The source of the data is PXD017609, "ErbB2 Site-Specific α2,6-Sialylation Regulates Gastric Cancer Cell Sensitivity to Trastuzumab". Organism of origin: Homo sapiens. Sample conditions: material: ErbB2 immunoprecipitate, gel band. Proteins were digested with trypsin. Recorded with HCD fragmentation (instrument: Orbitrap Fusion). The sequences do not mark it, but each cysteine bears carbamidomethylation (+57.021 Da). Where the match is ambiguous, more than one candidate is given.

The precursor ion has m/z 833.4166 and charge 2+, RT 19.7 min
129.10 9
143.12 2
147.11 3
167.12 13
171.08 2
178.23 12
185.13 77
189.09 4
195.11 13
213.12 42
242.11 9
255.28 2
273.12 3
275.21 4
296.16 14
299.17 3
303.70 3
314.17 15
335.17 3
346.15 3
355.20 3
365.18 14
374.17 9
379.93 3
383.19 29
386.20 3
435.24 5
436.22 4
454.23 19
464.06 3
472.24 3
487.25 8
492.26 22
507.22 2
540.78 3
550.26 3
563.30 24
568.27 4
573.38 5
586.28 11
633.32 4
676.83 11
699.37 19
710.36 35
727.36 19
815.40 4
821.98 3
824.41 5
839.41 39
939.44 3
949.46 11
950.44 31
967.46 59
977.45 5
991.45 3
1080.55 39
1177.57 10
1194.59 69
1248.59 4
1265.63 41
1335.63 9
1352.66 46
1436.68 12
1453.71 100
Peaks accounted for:
- 147.11: y1 +K
- 275.21: y2 +K
- 435.24: y3 +C
- 492.26: y4 +G
- 563.30: y5 +A
- 710.36: y6 +F
- 839.41: y7 +E
- 967.46: y8 +Q
- 1080.55: y9 +I
- 540.78: y9++
- 1194.59: y10 +N
- 1265.63: y11 +A
- 633.32: y11++
- 1352.66: y12 +S
- 676.83: y12++
- 1453.71: y13 +T
- 727.36: y13++
- 213.12: b2 +[Acetyl]-AV
- 314.17: b3 +T
- 472.24: b5 +SA
- 586.28: b6 +N
- 699.37: b7 +I
- 129.10: y1-H2O
- 949.46: y8-H2O
- 950.44: y8-NH3
- 1177.57: y10-NH3
- 1248.59: y11-NH3
- 1335.63: y12-NH3
- 1436.68: y13-NH3
- 195.11: b2-H2O
- 296.16: b3-H2O
- 383.19: b4-H2O
- 454.23: b5-H2O
- 568.27: b6-H2O
- 939.44: b9-NH3
- 185.13: a2
- 824.41: parent-H2O++
- 171.08: internal TS-H2O
- 189.09: internal TS
- 273.12: internal SAN
- 299.17: internal ANI
- 346.15: internal GCK
- 374.17: internal TSAN
- 386.20: internal SANI
Rank 1: [Acetyl]-AVTSANIQEFAGCKK
Posterior probability: 0.75
Other contenders: none of these (prob. 0.25)
Neutral mass: 1664.819 Da